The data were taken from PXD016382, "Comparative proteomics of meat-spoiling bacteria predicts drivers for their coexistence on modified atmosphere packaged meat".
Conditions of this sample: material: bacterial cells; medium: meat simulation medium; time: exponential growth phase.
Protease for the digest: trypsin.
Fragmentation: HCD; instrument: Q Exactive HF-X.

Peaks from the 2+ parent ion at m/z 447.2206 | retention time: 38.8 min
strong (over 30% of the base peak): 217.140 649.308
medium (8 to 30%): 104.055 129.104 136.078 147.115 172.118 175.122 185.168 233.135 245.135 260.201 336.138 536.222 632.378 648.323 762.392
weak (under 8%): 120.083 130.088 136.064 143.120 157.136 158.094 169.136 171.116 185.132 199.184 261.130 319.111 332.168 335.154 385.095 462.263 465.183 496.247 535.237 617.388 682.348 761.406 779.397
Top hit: none found
Precursor neutral mass: 892.427 Da